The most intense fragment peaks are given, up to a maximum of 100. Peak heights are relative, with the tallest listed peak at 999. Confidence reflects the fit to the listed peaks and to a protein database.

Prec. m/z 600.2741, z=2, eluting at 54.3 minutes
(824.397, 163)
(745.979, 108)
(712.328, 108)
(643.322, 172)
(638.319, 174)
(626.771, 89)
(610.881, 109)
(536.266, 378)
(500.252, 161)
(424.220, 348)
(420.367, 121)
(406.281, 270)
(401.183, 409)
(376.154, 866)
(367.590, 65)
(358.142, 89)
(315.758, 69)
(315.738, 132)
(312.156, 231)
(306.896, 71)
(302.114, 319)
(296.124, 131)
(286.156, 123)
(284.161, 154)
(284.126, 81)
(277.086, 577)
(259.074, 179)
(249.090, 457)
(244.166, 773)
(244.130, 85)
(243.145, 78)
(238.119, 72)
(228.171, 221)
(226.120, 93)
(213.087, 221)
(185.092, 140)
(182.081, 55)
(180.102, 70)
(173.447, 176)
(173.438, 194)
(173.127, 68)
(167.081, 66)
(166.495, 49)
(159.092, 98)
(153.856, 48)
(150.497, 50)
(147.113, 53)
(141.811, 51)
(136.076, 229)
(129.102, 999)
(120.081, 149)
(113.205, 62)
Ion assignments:
182.081	y1 +Y
296.124	y2 +N
424.220	y3 +K
638.319	y5 +DV
824.397	y6 +W
277.086	b2 +M[Oxidation]E
376.154	b3 +V
213.087	b2-CH4SO
259.074	b2-H2O
312.156	b3-CH4SO
358.142	b3-H2O
712.328	b6-CH4SO
249.090	a2
401.183	internal VWD
500.252	internal VWDV
136.076	immonium Y
159.092	immonium W
What it could be:
* M[Oxidation]EVWDVKNY	0.99
Mods: oxidation on M1
Chemical formula: C54H78N12O17S
Theoretical neutral mass: 1198.5329 Da
Cleavages seen: 6 of 8
Protein: Eukaryotic translation initiation factor 2A (EIF2A, Q9BY44)
Residues: 341-349
Stretches of unproven order: M1-E2, D5-V6

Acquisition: This sample is of Homo sapiens origin. Digestion enzyme: none used. Mass spectrometer used: Orbitrap Fusion.